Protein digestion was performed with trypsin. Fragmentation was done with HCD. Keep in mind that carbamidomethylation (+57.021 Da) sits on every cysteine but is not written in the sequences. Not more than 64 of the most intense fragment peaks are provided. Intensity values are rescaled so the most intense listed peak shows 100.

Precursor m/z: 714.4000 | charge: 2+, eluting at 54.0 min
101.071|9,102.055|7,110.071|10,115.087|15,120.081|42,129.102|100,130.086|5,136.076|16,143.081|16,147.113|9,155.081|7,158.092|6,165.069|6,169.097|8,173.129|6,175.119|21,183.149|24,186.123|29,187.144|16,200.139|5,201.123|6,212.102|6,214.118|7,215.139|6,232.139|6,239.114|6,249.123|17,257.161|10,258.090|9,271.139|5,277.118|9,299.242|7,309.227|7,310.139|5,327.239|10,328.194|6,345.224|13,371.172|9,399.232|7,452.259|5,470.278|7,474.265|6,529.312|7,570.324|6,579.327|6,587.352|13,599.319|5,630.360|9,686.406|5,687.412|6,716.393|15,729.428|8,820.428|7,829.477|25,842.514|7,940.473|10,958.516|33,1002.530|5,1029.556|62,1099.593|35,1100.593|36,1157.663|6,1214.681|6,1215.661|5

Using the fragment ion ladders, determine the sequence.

Precursor record: m/z 714.4000 | charge 2+ | neutral mass 1426.785 Da.

Reading the y ions from the C-terminus, with water plus a proton (19.018) as the start:
y1 175.119: +156.101 = R
y2 232.139: +57.020 = G
y3 345.224: +113.085 = L/I
y4 474.265: +129.041 = E
y5 587.352: +113.087 = L/I
y6 716.393: +129.041 = E
y7 829.477: +113.084 = L/I
y8 958.516: +129.039 = E
y9 1029.556: +71.040 = A
y10 1157.663: +128.107 = K
y11 1214.681: +57.018 = G
Intact peptide (MH+) less the final y ion: 213.11 = possibly G + R, or N + V (order not shown)

We read the b series from the N-terminus, starting from a proton (1.007):
b2 143.081: +142.074 = possibly A + A
b3 214.118: +71.037 = A
b4 271.139: +57.021 = G
b5 399.232: +128.093 = K
b6 470.278: +71.046 = A
b7 599.319: +129.041 = E

Result: [142.074]AGKAELELELGR, incomplete where a mass is shown. L is written for L/I.

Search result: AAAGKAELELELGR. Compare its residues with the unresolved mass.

Gap 142.074 -> AA (142.074)
Its calculated mass is 1426.778 Da, and the precursor gives 1426.785.

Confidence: very strong
Peak annotations: [(175.12, "y1"), (232.14, "y2"), (345.22, "y3"), (474.27, "y4"), (587.35, "y5"), (716.39, "y6"), (829.48, "y7"), (958.52, "y8"), (1029.56, "y9"), (1157.66, "y10"), (579.33, "y10^2"), (1214.68, "y11"), (143.08, "b2"), (214.12, "b3"), (271.14, "b4"), (399.23, "b5"), (470.28, "b6"), (599.32, "b7"), (158.09, "y1-17"), (328.19, "y3-17"), (570.32, "y5-17"), (452.26, "b6-18"), (115.09, "a2"), (186.12, "a3"), (257.16, "int AGK"), (102.06, "immonium E")]